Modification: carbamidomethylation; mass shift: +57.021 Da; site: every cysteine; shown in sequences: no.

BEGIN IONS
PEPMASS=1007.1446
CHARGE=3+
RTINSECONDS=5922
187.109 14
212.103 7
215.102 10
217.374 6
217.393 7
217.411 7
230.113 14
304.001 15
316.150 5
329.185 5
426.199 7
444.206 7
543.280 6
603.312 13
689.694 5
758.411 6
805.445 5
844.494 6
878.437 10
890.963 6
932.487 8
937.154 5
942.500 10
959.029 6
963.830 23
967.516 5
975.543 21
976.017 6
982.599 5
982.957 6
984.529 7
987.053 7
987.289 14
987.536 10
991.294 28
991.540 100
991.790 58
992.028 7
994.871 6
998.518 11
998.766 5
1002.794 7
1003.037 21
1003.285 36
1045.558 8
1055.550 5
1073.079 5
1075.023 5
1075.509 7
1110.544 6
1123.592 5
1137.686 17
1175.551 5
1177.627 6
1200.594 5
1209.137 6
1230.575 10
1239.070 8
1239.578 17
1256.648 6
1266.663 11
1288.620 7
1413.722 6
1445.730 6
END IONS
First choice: DVTQVQEAAILFDMIQDM[Oxidation]HSQPVMEK (0.50); else DVTQVQEAAILFDM[Oxidation]IQDMHSQPVMEK (0.35)
The peaks do not settle the modification site.
From protein: Phosphodiesterase (pde6c, Q6P4P8); Organism: Danio rerio; Neutral mass: 3018.412 Da
Peak labels (first sequence):
- y5, 603.312
- y16++, 982.957
- y18++, 1075.023
- y19++, 1110.544
- y21++, 1239.070
- y22++, 1288.620
- b2, 215.102
- b3, 316.150
- b4, 444.206
- b5, 543.280
- b10, 1055.550
- y21-NH3++, 1230.575
- b4-H2O, 426.199
- b13-NH3, 1413.722
- a2, 187.109
- y21++ iso1, 1239.578

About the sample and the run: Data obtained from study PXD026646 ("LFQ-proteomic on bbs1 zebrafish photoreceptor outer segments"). This one is from Danio rerio. Experimental condition: material: photoreceptor outer segments (retina); genotype: wild type sibling; time: adult, 5 months; extract: sucrose gradient enriched outer segments. Proteins were digested with trypsin. For these measurements the instrument was Q Exactive HF and fragmentation was done by HCD.